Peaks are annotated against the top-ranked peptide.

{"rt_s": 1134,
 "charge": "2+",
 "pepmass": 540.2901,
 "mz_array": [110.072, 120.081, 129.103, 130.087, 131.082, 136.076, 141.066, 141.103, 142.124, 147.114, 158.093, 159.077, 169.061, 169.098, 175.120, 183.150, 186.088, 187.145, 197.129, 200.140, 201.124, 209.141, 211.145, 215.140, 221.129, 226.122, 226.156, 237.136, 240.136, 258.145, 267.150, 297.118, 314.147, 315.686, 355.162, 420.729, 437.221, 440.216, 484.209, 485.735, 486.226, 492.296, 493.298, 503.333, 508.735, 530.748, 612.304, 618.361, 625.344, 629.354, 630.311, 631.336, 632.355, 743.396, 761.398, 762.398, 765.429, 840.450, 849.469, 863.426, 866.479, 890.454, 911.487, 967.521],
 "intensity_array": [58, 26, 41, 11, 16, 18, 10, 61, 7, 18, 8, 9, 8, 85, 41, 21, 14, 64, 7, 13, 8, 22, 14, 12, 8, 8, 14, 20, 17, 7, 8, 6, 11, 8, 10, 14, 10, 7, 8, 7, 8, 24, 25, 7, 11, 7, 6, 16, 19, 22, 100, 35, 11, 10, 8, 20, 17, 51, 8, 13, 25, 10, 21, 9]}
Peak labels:
147.114,y1 +K
630.311,y5
743.396,y6 +L
840.450,y7 +P
420.729,y7²⁺
911.487,y8 +A
169.098,b2 +AP
240.136,b3 +A
129.103,y1-H2O
130.087,y1-NH3
258.145,y2-H2O
612.304,y5-H2O
141.103,a2
355.162,internal PQE
484.209,internal PQEE
Leading candidate: APAPLPQEEK
Posterior probability: 99%
Mods: none; Monoisotopic mass: 1078.5659 Da; Error: -0.2 ppm; Cleavages seen: 5 of 9; Observed mass: 1078.566 Da; Termini: one end was not made by the enzyme; Stretches of unproven order: A1-P2, P6-E9

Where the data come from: Enzyme: trypsin. The experiment used HCD for fragmentation.